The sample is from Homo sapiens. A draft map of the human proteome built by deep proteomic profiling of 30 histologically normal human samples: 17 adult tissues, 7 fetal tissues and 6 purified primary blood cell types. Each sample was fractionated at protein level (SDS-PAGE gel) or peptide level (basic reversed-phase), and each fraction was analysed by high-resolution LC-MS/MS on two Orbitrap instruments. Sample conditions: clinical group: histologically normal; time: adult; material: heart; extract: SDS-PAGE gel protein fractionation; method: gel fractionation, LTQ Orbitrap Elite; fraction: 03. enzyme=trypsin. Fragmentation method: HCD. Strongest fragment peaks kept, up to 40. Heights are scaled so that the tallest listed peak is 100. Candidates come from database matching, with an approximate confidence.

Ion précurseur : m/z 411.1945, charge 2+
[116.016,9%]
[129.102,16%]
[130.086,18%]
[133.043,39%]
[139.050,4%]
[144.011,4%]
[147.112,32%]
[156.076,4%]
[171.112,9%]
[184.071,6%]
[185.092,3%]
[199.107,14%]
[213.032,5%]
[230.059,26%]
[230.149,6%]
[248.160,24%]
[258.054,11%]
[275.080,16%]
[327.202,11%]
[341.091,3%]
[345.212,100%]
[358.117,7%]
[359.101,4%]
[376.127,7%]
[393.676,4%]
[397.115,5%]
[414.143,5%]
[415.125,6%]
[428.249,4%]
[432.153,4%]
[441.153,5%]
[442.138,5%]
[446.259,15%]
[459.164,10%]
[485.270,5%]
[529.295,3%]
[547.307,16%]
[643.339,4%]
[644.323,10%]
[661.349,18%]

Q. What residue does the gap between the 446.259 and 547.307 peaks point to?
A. A gap of 101.048 fits threonine (T), residue mass 101.048.

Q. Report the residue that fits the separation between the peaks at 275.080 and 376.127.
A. gap=101.047; residue=threonine (T); residue mass=101.048

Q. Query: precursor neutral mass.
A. (m/z − 1.00728) × 2 = 820.374 Da.

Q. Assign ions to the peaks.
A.
mz,ion
129.102,y1-18
130.086,y1-17
133.043,a1
147.112,y1
171.112,int TP-28
199.107,int TP
230.149,y2-18
248.160,y2
258.054,b2-17
275.080,b2
327.202,y3-18
345.212,y3
358.117,b3-18
359.101,b3-17
376.127,b3
428.249,y4-18
446.259,y4
459.164,b4-18
529.295,y5-18
547.307,y5
643.339,y6-18
644.323,y6-17
661.349,y6

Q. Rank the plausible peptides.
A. C(+57.02)NTTPTK, 99%